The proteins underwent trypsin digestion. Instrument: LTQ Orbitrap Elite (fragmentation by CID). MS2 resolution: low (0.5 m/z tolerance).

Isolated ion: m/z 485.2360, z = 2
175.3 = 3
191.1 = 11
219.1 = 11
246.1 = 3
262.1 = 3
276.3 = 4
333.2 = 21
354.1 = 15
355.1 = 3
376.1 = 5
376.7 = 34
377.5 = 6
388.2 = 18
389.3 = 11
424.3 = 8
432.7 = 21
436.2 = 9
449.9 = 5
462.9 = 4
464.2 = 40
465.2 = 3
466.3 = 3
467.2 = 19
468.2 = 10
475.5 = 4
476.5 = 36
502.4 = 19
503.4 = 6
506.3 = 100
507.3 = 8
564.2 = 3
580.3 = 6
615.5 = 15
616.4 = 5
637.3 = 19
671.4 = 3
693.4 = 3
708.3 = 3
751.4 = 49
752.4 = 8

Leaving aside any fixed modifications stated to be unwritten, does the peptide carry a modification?
None.

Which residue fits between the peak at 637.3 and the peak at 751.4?
The spacing of 114.1 matches asparagine (N), whose residue mass is 114.0.

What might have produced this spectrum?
{"AFNMPFRS": "99%"}

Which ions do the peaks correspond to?
191.1 (a2+) | 219.1 (b2+) | 262.1 (y2+) | 333.2 (b3+) | 432.7 (b7++) | 436.2 (a4+) | 449.9 (y7++) | 464.2 (b4+) | 465.2 (b4+ M+1) | 476.5 (precursor-H2O++) | 506.3 (y4+) | 507.3 (y4+ M+1) | 637.3 (y5+) | 708.3 (b6+) | 751.4 (y6+) | 752.4 (y6+ M+1)

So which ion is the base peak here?
The peak at m/z 506.3 is y4+: the last 4 residues (PFRS), charge 1+.